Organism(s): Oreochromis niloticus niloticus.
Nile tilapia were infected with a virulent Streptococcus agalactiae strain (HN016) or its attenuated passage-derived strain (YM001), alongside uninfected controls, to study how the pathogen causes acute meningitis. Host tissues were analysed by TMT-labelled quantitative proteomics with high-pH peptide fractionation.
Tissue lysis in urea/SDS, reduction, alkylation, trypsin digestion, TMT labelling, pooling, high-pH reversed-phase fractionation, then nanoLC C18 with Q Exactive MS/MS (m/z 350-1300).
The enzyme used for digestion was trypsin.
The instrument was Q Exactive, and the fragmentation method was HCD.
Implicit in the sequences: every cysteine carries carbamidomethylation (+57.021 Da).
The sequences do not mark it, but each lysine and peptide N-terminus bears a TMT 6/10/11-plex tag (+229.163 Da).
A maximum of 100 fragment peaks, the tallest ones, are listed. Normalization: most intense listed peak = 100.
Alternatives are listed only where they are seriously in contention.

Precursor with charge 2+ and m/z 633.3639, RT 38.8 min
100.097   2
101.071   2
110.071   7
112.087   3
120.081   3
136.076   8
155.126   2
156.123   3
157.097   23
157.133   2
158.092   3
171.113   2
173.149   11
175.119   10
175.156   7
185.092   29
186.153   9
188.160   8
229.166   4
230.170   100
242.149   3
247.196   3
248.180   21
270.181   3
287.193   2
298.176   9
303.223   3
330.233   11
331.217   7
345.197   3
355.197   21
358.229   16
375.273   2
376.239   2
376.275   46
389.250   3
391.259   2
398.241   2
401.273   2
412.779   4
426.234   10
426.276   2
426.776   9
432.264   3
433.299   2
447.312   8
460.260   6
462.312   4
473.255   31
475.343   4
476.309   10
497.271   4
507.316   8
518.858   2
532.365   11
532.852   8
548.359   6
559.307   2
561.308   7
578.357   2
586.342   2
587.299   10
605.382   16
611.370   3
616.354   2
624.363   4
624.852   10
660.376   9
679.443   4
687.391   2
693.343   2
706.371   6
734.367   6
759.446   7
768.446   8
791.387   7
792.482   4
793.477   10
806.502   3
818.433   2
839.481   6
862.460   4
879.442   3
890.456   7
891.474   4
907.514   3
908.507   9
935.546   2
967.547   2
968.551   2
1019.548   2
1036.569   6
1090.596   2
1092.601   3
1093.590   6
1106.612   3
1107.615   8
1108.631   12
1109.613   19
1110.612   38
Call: GGENFVGK
Reliability: 0.98
Molecular formula: C51[13C]8H94N12[15N]2O16
Precursor error: -3.9 ppm
Share of listed intensity explained: 32%
Cleavages seen: 6 of 7
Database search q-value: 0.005
Neutral mass: 1264.713 Da
Order not shown by the fragments: G2-E3
What each peak is:
120.081,imm F
230.170,tag ion
287.193,b1
376.275,y1
433.299,y2
473.255,b3
532.365,y3
559.307,a4
587.299,b4
624.363,p-H2O²⁺
624.852,p-NH3²⁺
706.371,a5
734.367,b5
793.477,y5
862.460,a7
890.456,b7